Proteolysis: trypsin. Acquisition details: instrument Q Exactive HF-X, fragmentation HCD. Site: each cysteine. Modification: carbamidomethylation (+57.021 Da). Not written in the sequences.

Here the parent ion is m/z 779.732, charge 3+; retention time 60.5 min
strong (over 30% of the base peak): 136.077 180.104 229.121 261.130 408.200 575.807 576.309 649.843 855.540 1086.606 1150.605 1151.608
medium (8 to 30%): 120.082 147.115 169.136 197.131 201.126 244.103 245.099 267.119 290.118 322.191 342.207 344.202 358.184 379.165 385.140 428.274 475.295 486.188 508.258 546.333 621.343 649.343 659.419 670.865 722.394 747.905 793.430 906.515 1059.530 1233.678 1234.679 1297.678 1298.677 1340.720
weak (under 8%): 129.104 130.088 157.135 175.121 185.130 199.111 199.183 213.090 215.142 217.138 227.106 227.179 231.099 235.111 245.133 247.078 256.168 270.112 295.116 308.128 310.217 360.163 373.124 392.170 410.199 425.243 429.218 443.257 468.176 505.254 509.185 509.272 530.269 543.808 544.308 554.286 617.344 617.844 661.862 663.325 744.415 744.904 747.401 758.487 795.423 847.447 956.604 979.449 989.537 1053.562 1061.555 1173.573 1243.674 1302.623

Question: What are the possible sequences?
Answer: {"DLLTEYDFPGDDTPVIAGSALK": 0.99}

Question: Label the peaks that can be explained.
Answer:
ion	m/z
y9	855.540
Imm-Y	136.077
b2	229.121
a2	201.126
y7	659.419
Imm-F	120.082
y9^2	428.274
internal-PGDD	385.140
y6	546.333
y14^2	670.865
b3	342.207
y5	475.295
y1	147.115
internal-PGDDT	486.188
y14	1340.720
internal-PGD	270.112
y14-H2O^2	661.862
y8	758.487
internal-DFP	360.163
b4	443.257
b4-H2O	425.243
b5-H2O	554.286
y1-H2O	129.104
y1-NH3	130.088
y13	1243.674
b8-H2O	979.449
internal-PVI	310.217
Apparently also in the isolation window: IM[Oxidation]FPM[Oxidation]IATLGEFR (2+, m/z 779.41): y1 175.121, b2 261.130, y2 322.191, b3 408.200, b4 505.254, y4 508.258, y5 621.343, y6 722.394, y7 793.430, y8 906.515, y10 1150.605, y11 1297.678